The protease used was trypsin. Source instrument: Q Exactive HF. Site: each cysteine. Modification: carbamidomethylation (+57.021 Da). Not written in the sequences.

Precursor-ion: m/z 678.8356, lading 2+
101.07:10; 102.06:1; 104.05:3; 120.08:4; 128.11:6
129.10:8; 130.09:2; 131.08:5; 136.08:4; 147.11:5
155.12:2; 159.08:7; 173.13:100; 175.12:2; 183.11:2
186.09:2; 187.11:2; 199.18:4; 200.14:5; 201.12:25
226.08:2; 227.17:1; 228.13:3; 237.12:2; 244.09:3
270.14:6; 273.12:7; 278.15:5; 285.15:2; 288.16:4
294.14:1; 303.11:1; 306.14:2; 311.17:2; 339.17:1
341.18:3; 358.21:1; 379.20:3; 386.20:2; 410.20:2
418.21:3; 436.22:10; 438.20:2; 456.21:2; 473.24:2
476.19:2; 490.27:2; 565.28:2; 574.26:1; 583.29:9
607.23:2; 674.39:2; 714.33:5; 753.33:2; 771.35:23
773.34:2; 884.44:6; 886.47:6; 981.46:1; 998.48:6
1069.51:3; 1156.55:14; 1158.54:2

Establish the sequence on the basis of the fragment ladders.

A neutral mass of 1355.657 Da follows from the precursor at m/z 678.8356 with charge 2+.

y series, C-terminal end first, starting from the mass of water plus a proton (19.018):
y1 147.11: +128.09 = K
y2 278.15: +131.04 = M
y3 379.20: +101.05 = T
y4 436.22: +57.02 = G
y5 583.29: +147.07 = F
y6 714.33: +131.04 = M
y7 771.35: +57.02 = G
y8 884.44: +113.09 = L/I
y9 998.48: +114.04 = N
y10 1069.51: +71.03 = A
y11 1156.55: +87.04 = S
Subtracting the last y ion from MH+: 200.11 = possibly L/I + S, or T + V (order not shown)

Start at 1.007 (a proton) and follow the b series from the N-terminus:
b2 201.12: +200.11 = possibly L/I + S, or T + V (order not shown)
b3 288.16: +87.04 = S

That gives (200.11 Da)SANLGMFGTMK; these steps do not settle the rest. Leu and Ile weigh the same, so both are written L.

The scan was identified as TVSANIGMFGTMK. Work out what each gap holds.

200.11: TV, 200.116 by calculation
Calculated mass 1355.658 Da; observed 1355.657 Da.

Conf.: high, 99%
Marked peaks: 147.11 = y1, 278.15 = y2, 379.20 = y3, 436.22 = y4, 583.29 = y5, 714.33 = y6, 771.35 = y7, 884.44 = y8, 998.48 = y9, 1069.51 = y10, 1156.55 = y11, 201.12 = b2, 288.16 = b3, 129.10 = y1-18, 130.09 = y1-17, 418.21 = y4-18, 565.28 = y5-18, 753.33 = y7-18, 981.46 = y9-17, 183.11 = b2-18, 270.14 = b3-18, 341.18 = b4-18, 456.21 = b5-17, 173.13 = a2, 131.08 = int(SA-28), 159.08 = int(SA), 186.09 = int(AN), 187.11 = int(VS), 200.14 = int(NI-28), 228.13 = int(NI), 273.12 = int(SAN), 285.15 = int(NIG), 306.14 = int(FGT), 386.20 = int(SANI), 104.05 = imm(M), 120.08 = imm(F)